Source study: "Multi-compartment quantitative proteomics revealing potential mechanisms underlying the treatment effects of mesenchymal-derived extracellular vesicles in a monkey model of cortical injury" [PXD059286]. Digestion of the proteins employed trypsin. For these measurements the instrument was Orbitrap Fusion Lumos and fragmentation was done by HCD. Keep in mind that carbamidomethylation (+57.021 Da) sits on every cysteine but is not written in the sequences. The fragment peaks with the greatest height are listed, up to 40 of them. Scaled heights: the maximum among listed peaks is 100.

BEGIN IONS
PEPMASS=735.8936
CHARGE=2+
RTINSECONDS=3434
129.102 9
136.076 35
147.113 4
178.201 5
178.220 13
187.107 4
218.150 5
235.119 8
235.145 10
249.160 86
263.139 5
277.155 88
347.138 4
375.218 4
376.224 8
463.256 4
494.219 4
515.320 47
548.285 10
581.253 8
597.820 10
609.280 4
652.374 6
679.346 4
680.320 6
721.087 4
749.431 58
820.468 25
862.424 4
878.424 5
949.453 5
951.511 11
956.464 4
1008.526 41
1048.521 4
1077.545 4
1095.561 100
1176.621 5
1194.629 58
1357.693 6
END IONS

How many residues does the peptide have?
14 residues.

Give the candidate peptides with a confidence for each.
#1 IYVSGMAPHPSLAK [0.99]

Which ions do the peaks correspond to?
{"y1": 147.113, "y2": 218.150, "y5": 515.320, "y6": 652.374, "y7": 749.431, "y7++": 375.218, "y8": 820.468, "y9": 951.511, "y10": 1008.526, "y11": 1095.561, "y11++": 548.285, "y12": 1194.629, "y12++": 597.820, "y13": 1357.693, "y13++": 679.346, "b2": 277.155, "b3": 376.224, "b4": 463.256, "b9": 956.464, "y1-H2O": 129.102, "y11-H2O": 1077.545, "y12-H2O": 1176.621, "a2": 249.160, "int. VS": 187.107, "int. PH": 235.119, "int. YV-CO": 235.145, "int. YV": 263.139, "int. SGMA": 347.138, "imm. Y": 136.076}

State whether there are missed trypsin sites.
None present.

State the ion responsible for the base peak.
The signal at m/z 1095.561 is annotated y11: the last 11 residues (SGMAPHPSLAK), charge 1+.

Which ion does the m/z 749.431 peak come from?
What appears at m/z 749.431 is y7, namely the last 7 residues (PHPSLAK), charge 1+.

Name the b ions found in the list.
b2, b3, b4 and b9.